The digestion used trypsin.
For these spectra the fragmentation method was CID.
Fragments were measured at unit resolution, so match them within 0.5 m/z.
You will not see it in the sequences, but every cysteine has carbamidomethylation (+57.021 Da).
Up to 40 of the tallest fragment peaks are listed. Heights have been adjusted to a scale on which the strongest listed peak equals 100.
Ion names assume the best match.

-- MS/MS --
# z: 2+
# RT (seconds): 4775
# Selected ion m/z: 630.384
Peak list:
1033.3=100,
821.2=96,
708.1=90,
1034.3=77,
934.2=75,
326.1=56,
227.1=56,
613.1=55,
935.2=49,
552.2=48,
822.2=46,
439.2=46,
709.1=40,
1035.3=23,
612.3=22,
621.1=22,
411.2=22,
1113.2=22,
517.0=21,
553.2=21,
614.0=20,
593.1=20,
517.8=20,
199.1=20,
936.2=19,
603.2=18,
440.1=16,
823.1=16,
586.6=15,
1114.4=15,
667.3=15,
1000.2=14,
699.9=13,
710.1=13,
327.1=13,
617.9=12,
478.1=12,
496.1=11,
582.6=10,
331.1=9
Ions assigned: a2 199.1; b2 227.1; b3 326.1; y3 331.1; a4 or y7²⁺ 411.2; b4 439.2; b4 iso1 440.1; y4 478.1; y9²⁺ 517.0; b5 552.2; b5 iso1 553.2; y5 593.1; precursor-H2O²⁺ 621.1; b6 667.3; y6 708.1; y6 iso1 709.1; y7 821.2; y7 iso1 822.2; y8 934.2; y8 iso1 935.2; b9 1000.2; y9 1033.3; y9 iso1 1034.3; b10 1113.2
Match: ILVLLDDFAIK
Match confidence: confident, 99%
Chemical formula: C61H102N12O16
Calculated mass: 1258.7537 Da
Share of listed intensity explained: 77%
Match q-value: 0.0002
Neutral mass: 1258.753 Da